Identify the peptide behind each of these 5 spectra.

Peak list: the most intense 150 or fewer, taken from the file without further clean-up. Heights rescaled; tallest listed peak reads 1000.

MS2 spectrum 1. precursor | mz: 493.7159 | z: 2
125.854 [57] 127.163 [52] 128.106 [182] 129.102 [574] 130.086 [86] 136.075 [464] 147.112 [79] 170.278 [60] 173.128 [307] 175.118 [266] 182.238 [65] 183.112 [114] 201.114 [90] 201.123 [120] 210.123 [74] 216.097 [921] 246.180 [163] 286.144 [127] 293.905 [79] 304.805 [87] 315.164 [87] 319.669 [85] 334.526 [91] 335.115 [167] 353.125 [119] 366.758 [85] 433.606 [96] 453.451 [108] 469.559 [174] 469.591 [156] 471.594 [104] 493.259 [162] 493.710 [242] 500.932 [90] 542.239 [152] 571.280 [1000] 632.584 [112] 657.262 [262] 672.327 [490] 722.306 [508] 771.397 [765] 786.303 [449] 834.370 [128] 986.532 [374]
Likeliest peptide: VTEDGM(ox)YR - confident, 99%
Bond coverage: 4 of 7; Neutral mass: 985.417 Da; Order not shown by the fragments: V1-T2, G5-Y7
Peak annotations:
m/z 722.306: y6-CH4SO
m/z 136.075: Imm-Y
m/z 786.303: y6
m/z 173.128: a2
m/z 175.118: y1
m/z 657.262: y5
m/z 493.710: precursor++
m/z 542.239: y4
m/z 201.123: b2
m/z 183.112: b2-H2O

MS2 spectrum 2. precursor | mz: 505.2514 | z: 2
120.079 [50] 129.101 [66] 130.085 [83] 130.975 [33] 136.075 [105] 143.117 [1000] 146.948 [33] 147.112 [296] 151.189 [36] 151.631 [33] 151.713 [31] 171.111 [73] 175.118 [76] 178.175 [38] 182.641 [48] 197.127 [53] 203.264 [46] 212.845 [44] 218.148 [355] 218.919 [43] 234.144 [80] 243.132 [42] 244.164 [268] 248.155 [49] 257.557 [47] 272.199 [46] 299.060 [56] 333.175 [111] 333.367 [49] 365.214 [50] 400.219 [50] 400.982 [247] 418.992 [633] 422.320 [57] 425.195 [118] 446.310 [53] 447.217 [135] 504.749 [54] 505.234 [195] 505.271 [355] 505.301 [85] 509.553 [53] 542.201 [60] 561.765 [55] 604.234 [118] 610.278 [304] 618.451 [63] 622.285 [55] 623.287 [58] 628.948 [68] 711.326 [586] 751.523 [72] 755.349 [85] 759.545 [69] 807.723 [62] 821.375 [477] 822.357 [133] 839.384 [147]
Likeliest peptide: GIQTYNDAK - confident, 99%
Bond coverage: 7 of 8; Neutral mass: 1008.488 Da; Order not shown by the fragments: G1-I2
Peak annotations:
m/z 143.117: a2
m/z 711.326: y6
m/z 821.375: y7-H2O
m/z 218.148: y2
m/z 610.278: y5
m/z 147.112: y1
m/z 839.384: y7
m/z 447.217: y4
m/z 822.357: y7-NH3
m/z 333.175: y3
m/z 136.075: Imm-Y
m/z 130.085: y1-NH3
m/z 171.111: b2
m/z 129.101: y1-H2O
m/z 400.219: b4

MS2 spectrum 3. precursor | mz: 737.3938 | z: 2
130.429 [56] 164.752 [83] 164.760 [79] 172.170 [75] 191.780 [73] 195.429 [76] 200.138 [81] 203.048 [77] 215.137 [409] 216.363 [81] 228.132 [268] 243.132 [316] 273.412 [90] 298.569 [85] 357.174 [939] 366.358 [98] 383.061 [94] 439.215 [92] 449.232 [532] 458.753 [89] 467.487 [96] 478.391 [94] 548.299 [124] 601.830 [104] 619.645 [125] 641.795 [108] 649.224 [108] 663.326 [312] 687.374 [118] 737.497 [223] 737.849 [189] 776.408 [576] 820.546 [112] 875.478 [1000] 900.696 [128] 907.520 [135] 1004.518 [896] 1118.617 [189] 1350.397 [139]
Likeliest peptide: LENLEVIDVSGSAK - confident, 99%
Bond coverage: 8 of 13; Neutral mass: 1472.773 Da; Order not shown by the fragments: L1-E2, S10-K14
Peak annotations:
m/z 875.478: y9
m/z 357.174: b3
m/z 1004.518: y10
m/z 776.408: y8
m/z 449.232: y5
m/z 215.137: a2
m/z 243.132: b2
m/z 663.326: y7
m/z 228.132: NL internal
m/z 548.299: y6
m/z 200.138: y2-H2O

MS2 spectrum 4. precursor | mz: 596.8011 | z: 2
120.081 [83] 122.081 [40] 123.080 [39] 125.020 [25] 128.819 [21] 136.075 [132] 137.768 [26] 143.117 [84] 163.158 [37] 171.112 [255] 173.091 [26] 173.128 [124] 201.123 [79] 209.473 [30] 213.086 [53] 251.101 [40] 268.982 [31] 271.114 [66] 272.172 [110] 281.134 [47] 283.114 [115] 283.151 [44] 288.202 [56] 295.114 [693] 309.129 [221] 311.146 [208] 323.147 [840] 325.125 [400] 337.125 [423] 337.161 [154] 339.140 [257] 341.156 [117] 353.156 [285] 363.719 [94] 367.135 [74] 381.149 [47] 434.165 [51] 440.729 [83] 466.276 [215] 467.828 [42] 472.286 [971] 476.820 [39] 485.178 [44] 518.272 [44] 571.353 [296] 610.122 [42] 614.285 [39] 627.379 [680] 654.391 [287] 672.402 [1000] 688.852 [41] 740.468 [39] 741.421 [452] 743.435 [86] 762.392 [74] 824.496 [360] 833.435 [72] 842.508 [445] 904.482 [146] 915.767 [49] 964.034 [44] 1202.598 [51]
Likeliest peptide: GGSSYNPEIIR - probable, 90%
Bond coverage: 4 of 10; Neutral mass: 1191.588 Da; Order not shown by the fragments: G1-S4, P7-I9, I10-R11
Peak annotations:
m/z 627.379: y5
m/z 741.421: y6
m/z 904.482: y7
m/z 136.075: Imm-Y
m/z 288.202: y2
m/z 434.165: b5-H2O

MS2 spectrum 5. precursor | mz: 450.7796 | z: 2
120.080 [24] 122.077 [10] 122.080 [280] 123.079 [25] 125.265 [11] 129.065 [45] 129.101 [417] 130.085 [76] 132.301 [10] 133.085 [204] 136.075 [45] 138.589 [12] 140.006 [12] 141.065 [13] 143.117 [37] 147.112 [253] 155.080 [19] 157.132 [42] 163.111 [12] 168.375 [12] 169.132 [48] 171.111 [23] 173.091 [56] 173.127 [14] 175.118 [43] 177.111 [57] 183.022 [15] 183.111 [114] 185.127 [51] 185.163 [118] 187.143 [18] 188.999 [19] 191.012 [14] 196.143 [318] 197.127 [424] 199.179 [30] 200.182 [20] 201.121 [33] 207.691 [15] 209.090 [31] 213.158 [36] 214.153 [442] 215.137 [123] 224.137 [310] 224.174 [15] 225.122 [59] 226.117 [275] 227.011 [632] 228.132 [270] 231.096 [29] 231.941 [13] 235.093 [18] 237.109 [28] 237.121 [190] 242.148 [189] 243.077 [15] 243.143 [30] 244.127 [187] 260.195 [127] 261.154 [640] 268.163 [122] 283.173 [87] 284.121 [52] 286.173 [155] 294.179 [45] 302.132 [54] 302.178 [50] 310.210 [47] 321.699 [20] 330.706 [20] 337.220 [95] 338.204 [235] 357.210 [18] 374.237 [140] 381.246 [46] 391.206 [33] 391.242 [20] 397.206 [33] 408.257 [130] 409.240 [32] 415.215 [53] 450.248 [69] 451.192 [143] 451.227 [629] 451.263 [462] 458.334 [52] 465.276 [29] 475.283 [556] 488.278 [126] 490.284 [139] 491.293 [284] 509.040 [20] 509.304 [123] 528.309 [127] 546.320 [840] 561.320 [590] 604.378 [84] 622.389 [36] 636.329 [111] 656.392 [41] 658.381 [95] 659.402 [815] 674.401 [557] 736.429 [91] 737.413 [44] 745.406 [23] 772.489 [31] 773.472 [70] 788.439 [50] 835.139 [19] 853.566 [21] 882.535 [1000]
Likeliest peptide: QLLATINK - confident, 99%
Bond coverage: 7 of 7; Neutral mass: 899.545 Da; Order not shown by the fragments: none
Peak annotations:
m/z 546.320: y5
m/z 659.402: y6
m/z 261.154: y2
m/z 475.283: y4
m/z 214.153: a2
m/z 129.101: y1-H2O
m/z 224.137: b2-H2O
m/z 147.112: y1
m/z 338.204: b3-NH3
m/z 242.148: b2
m/z 244.127: y2-NH3
m/z 286.173: LAT internal
m/z 374.237: y3
m/z 408.257: b4-H2O
m/z 528.309: y5-H2O
m/z 509.304: b5-H2O
m/z 268.163: LAT-H2O internal
m/z 337.220: b3-H2O
m/z 736.429: b7-H2O
m/z 130.085: y1-NH3
m/z 225.122: b2-NH3
m/z 737.413: b7-NH3
m/z 622.389: b6-H2O
m/z 409.240: b4-NH3
m/z 772.489: y7
m/z 243.143: y2-H2O
m/z 357.210: y3-NH3

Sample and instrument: organism=Arabidopsis thaliana. Soluble leaf proteins immunoprecipitated with anti-YFP µMACS beads; TCA precipitation, microwave trypsin digestion, optional Phoenix cleanup; nanoAcquity C18 90-min gradient, Q Exactive DDA top12 HCD; MaxQuant. The sample was digested using trypsin. Analysis was carried out on Q Exactive. Charge deconvolution was applied to those fragments whose charge was readable.